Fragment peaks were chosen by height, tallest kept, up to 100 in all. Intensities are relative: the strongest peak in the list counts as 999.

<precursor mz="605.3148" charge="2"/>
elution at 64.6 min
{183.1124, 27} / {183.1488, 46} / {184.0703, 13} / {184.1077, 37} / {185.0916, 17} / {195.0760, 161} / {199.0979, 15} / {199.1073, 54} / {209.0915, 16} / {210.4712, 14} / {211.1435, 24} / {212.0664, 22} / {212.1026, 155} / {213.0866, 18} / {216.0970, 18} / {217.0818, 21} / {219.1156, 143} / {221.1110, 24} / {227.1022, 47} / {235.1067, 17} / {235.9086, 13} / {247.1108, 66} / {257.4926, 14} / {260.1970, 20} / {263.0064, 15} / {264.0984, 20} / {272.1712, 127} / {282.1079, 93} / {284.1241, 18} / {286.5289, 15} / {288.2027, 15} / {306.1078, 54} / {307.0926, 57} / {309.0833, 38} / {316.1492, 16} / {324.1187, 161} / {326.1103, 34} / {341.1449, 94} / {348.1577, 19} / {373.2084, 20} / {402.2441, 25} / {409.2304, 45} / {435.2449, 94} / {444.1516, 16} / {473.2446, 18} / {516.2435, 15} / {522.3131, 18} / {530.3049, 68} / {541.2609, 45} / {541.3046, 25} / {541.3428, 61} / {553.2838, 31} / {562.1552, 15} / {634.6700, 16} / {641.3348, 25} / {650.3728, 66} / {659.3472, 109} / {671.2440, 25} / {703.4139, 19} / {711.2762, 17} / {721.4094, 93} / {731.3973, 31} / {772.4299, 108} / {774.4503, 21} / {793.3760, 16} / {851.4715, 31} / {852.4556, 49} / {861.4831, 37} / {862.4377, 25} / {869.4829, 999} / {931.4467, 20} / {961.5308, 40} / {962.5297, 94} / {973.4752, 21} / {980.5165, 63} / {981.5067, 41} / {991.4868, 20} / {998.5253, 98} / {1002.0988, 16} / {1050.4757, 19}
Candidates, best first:
* NPEPIEQNLR: near certain
PTMs: none; Elemental formula: C51H84N16O18; Matched intensity: 57%; Species: Chlorobaculum tepidum; Precursor neutral mass: 1208.615 Da
Peak labels: {"288.2027": "y(2)", "402.2441": "y(3)", "530.3049": "y(4)", "659.3472": "y(5)", "772.4299": "y(6)", "869.4829": "y(7)", "435.2449": "y(7)^2", "998.5253": "y(8)", "212.1026": "b(2)", "341.1449": "b(3)", "641.3348": "y(5)-H2O", "851.4715": "y(7)-H2O", "852.4556": "y(7)-NH3", "980.5165": "y(8)-H2O", "981.5067": "y(8)-NH3", "195.0760": "b(2)-NH3", "324.1187": "b(3)-NH3", "184.1077": "a(2)", "183.1488": "internal PI-CO", "199.1073": "internal PE-CO", "209.0915": "internal PE-H2O", "211.1435": "internal PI", "227.1022": "internal PE"}

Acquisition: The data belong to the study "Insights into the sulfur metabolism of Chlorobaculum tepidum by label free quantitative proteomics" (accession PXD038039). Sample organism: Chlorobaculum tepidum TLS. The sample: material: whole cell lysate; time: 40 hours post incubation. Protease for the digest: trypsin. Precursor fragmentation: HCD.